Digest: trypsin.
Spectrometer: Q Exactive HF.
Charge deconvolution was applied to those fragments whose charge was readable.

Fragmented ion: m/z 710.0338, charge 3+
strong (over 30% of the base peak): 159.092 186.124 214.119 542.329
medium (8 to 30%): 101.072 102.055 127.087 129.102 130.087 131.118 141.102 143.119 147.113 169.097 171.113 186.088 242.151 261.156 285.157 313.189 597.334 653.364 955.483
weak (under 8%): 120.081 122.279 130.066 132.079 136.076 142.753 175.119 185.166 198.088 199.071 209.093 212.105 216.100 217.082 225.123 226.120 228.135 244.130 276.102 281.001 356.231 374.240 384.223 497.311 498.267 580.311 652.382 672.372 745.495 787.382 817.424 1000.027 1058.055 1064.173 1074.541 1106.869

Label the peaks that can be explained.
ion	m/z
a2	186.124
b2	214.119
immonium W	159.092
y5	542.329
int(PA)	169.097
y1-18	129.102
int(VAN)	285.157
int(PA-28)	141.102
y2	261.156
b6	597.334
immonium Q	101.072
int(LQ)	242.151
int(AN)	186.088
b3	313.189
y1	147.113
int(VA-28)	143.119
immonium E	102.055
int(VA)	171.113
y1-17	130.087
y6-17	653.364
b4	384.223
y3	374.240
int(QP)	226.120
y7	817.424
y2-17	244.130
int(SE)	217.082
int(QS-18)	198.088
int(M[Oxidation]Q)	276.102
y3-18	356.231
b6-17	580.311
int(QS)	216.100
int(SE-18)	199.071
y9	1074.541
b5	498.267
int(LN)	228.135

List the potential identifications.
NVVANVLQSEAWM[Oxidation]QPALNK
Confidence: 0.99

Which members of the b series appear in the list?
b2, b3, b4, b5 and b6.

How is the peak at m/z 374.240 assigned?
That's y3 at m/z 374.240, in other words the last 3 residues (LNK), charge 1+.

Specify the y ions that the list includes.
y1, y2, y3, y5, y7 and y9.